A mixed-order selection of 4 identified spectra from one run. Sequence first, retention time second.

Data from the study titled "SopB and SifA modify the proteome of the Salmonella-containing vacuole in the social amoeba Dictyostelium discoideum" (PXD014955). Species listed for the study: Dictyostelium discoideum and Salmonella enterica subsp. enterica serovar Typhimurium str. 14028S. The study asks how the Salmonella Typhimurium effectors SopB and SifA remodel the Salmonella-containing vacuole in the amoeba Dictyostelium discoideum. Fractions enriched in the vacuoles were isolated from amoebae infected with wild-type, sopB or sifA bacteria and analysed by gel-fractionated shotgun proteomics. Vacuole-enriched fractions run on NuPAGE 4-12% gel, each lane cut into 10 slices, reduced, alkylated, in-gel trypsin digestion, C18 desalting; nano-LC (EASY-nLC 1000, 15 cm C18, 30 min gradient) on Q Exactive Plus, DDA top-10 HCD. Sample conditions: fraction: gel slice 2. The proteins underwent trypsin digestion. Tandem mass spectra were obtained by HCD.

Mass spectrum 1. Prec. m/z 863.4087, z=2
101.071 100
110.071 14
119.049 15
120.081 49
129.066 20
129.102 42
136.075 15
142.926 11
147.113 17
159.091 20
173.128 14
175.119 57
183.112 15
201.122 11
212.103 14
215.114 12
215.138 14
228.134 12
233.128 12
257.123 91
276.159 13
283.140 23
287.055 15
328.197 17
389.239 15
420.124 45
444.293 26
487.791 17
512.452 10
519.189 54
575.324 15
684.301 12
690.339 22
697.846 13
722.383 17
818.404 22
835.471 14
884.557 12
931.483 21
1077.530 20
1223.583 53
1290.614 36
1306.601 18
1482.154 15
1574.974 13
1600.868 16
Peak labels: 101.071 a2, 129.066 b2, 129.102 y1-H2O, 136.075 imm. Y, 147.113 y1, 159.091 imm. W, 257.123 b3, 276.159 y2, 389.239 y3, 575.324 y4, 690.339 y5, 818.404 y6, 931.483 y7, 1223.583 y9
Plausible peptides:
- AGQVM[Oxidation]YEIQDWLEK (very strong)
Recorded at 18.4 min

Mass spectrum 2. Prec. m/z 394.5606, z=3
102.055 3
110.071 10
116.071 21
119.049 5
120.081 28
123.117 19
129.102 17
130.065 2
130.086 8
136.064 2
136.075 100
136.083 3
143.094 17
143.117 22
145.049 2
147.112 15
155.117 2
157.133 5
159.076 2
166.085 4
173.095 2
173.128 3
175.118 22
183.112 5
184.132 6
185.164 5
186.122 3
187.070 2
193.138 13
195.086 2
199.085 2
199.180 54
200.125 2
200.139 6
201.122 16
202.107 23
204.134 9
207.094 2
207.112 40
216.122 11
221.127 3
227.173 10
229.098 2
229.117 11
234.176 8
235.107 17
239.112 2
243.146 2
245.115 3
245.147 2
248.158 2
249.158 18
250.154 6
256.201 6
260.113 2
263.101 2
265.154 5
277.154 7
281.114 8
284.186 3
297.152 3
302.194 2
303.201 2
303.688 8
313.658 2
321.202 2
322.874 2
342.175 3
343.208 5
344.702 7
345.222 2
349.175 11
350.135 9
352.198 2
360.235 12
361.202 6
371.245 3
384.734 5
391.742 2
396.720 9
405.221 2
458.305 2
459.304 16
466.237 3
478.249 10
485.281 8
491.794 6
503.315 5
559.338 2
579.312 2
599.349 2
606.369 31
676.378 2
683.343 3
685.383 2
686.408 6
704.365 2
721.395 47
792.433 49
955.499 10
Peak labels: 120.081 imm. F, 136.075 imm. Y, 159.076 int. AD-CO, 175.118 y1, 187.070 int. AD, 199.180 a2, 207.112 int. YA-CO, 227.173 b2, 235.107 int. YA, 249.158 int. IY-CO, 263.101 int. DF, 277.154 int. IY, 303.688 y4^2, 343.208 y2-NH3, 350.135 int. YAD, 352.198 y5-H2O^2, 360.235 y2, 361.202 y5^2, 396.720 y6^2, 459.304 y3, 478.249 y7^2, 606.369 y4, 704.365 y5-NH3, 721.395 y5, 792.433 y6, 955.499 y7
Plausible peptides:
- IIYADFVK[Carbamidomethyl]R (strong)
Recorded at 11.5 min

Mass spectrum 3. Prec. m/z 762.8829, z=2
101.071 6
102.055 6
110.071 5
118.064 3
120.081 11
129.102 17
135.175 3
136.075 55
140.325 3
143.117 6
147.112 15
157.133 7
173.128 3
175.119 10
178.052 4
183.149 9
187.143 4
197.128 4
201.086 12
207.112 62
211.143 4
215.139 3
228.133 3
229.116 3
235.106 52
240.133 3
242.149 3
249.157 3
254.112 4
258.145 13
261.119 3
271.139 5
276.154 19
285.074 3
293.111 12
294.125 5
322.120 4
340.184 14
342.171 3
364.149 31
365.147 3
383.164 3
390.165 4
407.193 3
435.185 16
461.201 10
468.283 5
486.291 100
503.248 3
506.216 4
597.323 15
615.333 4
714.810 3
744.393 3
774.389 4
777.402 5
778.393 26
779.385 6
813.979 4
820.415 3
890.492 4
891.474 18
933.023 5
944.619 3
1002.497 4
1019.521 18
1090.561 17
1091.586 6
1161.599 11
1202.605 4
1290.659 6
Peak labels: 101.071 imm. Q, 102.055 imm. E, 129.102 y1-H2O, 136.075 imm. Y, 147.112 y1, 183.149 int. PI-CO, 201.086 int. EA, 207.112 a2, 211.143 int. PI, 235.106 b2, 242.149 int. QI, 258.145 y2-H2O, 271.139 int. AAQ, 276.154 y2, 293.111 int. YE, 340.184 int. Q[Deamidated]PI, 364.149 b3, 390.165 int. YQ[Deamidated]P, 407.193 a4, 435.185 b4, 468.283 y4-H2O, 486.291 y4, 503.248 int. IYQ[Deamidated]P, 506.216 b5, 597.323 y5-H2O, 615.333 y5, 778.393 y6, 891.474 y7, 1002.497 y8-NH3, 1090.561 y9, 1161.599 y10, 1290.659 y11
Plausible peptides:
- AYEAAQIYQ[Deamidated]PIEK (very strong)
Recorded at 12.9 min

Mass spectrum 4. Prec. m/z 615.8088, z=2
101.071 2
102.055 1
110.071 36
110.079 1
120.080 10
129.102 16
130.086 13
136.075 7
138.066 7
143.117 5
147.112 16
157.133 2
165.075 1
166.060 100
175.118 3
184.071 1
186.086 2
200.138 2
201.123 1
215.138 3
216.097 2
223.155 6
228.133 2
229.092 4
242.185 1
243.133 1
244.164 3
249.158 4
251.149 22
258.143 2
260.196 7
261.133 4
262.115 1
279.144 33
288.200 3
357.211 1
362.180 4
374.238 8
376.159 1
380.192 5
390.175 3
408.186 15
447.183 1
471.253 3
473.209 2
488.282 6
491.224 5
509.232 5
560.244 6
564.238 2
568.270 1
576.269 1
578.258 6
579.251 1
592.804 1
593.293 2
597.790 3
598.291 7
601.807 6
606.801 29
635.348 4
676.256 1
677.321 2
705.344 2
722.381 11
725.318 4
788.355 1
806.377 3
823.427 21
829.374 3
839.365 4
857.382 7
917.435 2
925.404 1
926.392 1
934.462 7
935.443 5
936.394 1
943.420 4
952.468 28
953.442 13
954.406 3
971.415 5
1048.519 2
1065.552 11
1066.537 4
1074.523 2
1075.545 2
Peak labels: 102.055 imm. E, 110.071 imm. H, 120.080 imm. F, 129.102 y1-H2O, 130.086 y1-NH3, 138.066 a1, 147.112 y1, 166.060 b1, 200.138 int. NL-CO, 215.138 int. LE-CO, 228.133 int. NL, 229.092 int. NN, 242.185 y2-H2O, 243.133 int. LE, 251.149 a2, 260.196 y2, 261.133 b2-H2O, 262.115 int. FN, 279.144 b2, 357.211 y3-NH3, 374.238 y3, 376.159 int. FNN, 380.192 a3, 390.175 b3-H2O, 408.186 b3, 471.253 y4-NH3, 488.282 y4, 491.224 b4-H2O, 509.232 b4, 578.258 b5-H2O, 606.801 parent-H2O^2, 635.348 y5, 722.381 y6, 725.318 b6-H2O, 823.427 y7, 839.365 b7-H2O, 857.382 b7, 934.462 y8-H2O, 935.443 y8-NH3, 943.420 a8, 952.468 y8, 971.415 b8, 1048.519 y9-NH3, 1065.552 y9
Plausible peptides:
- [Formyl]-HLETSFNNLK (strong)
Recorded at 12.1 min